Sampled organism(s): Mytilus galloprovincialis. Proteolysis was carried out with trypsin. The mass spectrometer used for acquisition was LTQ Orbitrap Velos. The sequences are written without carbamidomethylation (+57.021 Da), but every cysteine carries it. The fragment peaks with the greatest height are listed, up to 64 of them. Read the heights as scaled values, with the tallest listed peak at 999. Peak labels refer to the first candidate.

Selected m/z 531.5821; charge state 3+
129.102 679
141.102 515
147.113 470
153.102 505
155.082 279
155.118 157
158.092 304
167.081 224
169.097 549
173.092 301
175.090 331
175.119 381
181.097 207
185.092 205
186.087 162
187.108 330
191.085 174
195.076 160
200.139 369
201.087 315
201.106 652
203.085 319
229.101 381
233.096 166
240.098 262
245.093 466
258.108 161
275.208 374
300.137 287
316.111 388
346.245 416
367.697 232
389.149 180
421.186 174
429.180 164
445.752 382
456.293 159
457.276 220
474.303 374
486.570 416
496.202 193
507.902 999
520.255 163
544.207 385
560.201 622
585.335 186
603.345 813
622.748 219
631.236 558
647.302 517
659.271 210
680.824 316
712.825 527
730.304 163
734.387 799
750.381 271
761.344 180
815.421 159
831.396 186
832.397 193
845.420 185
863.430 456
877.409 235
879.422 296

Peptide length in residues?
Length: 14 residues.

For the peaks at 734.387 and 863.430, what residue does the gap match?
The spacing of 129.043 matches glutamate (E), whose residue mass is 129.043.

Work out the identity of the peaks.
{"147.113": "y1 +K", "275.208": "y2 +K", "346.245": "y3 +A", "474.303": "y4 +Q", "603.345": "y5 +E", "734.387": "y6 +M", "367.697": "y6²⁺", "863.430": "y7 +E", "712.825": "y12²⁺", "761.344": "y13²⁺ +P", "507.902": "y13³⁺", "169.097": "b2 +AP", "631.236": "b6", "730.304": "b7 +V", "129.102": "y1-H2O", "456.293": "y4-H2O", "457.276": "y4-NH3", "585.335": "y5-H2O", "845.420": "y7-H2O", "680.824": "y12-CH4SO²⁺", "141.102": "a2", "389.149": "int MEQ", "560.201": "int PM[Oxidation]AED", "659.271": "int PM[Oxidation]AEDV"}

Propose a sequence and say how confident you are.
#1 APM[Oxidation]AEDVEMEQAKK	0.85
#2 APMAEDVEM[Oxidation]EQAKK	0.10
These differ only in where the modification sits.